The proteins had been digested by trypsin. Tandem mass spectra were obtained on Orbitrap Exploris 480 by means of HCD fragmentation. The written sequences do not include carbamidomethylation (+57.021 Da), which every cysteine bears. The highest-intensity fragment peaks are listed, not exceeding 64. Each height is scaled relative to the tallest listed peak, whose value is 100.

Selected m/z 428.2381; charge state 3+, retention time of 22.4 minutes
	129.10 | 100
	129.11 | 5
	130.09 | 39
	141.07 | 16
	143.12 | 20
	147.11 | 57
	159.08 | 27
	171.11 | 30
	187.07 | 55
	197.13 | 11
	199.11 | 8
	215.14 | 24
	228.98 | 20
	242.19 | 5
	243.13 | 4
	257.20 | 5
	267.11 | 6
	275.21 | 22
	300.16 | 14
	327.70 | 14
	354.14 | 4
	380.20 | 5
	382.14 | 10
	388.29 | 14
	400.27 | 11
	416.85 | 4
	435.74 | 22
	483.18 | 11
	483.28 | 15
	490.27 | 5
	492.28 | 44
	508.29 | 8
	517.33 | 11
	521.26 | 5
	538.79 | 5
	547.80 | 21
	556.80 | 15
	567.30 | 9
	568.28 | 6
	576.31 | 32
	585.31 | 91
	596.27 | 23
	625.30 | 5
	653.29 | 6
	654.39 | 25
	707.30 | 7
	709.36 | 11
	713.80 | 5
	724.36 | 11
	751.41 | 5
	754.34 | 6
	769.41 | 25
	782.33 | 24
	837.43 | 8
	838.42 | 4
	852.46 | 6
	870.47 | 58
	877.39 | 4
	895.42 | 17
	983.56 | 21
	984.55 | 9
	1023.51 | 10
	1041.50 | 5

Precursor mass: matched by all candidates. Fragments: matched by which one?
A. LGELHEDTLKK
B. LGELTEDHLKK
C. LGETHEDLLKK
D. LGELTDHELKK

The answer is D, LGELTDHELKK. Ion types: b and y; matched: 12 for A, 13 for B, 11 for C and 16 for D.

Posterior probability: 99%
Assignments:
129.10 → y1-H2O
130.09 → y1-NH3
143.12 → a2
147.11 → y1
159.08 → internal GE-CO
171.11 → b2
187.07 → internal GE
197.13 → internal LT-H2O
215.14 → internal LT
242.19 → internal LK
243.13 → internal EL
257.20 → y2-H2O
267.11 → internal HE
275.21 → y2
300.16 → b3
327.70 → y5++
354.14 → internal TDH
380.20 → internal HEL
382.14 → internal DHE
388.29 → y3
435.74 → y7++
483.18 → internal TDHE
483.28 → y8-H2O++
492.28 → y8++
508.29 → internal HELK
517.33 → y4
547.80 → y9-H2O++
556.80 → y9++
576.31 → y10-H2O++
585.31 → y10++
654.39 → y5
751.41 → y6-H2O
769.41 → y6
852.46 → y7-H2O
870.47 → y7
877.39 → b8-H2O
895.42 → b8
983.56 → y8